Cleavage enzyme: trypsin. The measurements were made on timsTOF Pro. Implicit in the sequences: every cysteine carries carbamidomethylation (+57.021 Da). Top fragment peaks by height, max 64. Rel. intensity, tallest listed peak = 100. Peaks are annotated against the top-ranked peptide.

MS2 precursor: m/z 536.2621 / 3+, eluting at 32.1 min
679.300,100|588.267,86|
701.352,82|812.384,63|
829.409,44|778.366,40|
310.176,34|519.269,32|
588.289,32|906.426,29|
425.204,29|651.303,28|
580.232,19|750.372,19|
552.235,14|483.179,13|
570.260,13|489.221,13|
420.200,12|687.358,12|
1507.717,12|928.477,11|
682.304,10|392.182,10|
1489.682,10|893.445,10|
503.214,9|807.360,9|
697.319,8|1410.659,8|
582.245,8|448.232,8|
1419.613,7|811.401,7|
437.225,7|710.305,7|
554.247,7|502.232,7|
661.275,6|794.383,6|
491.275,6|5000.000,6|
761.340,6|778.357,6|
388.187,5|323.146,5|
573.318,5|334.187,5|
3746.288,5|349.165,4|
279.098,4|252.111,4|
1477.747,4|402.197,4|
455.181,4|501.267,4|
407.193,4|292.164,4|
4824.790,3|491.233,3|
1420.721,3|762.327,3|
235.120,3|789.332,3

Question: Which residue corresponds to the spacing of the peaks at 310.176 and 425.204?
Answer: They sit 115.028 apart, and that matches aspartate (D) (residue mass 115.027).

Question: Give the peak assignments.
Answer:
235.120: internal PH
252.111: internal HN
279.098: internal YD
292.164: y2-18
310.176: y2
323.146: internal HNA
334.187: b3
349.165: internal PHN
392.182: internal IYD
407.193: y3-18
420.200: internal PHNA
425.204: y3
448.232: b4
483.179: internal HNAC
491.275: a5
519.269: b5
570.260: y4-18
580.232: internal PHNAC
588.267: y4
651.303: a6
679.300: b6
697.319: y11-17^2
701.352: y5
750.372: a7
761.340: b7-17
778.366: b7
811.401: y6-18
812.384: y6-17
829.409: y6
906.426: b8
928.477: y7
1410.659: y11
1489.682: y12-18
1507.717: y12

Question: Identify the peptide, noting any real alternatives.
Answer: VPHNACVQIYDYK, probability 99%

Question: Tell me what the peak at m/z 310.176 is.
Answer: The ion at m/z 310.176 is y2, corresponding to the last 2 residues (YK), charge 1+.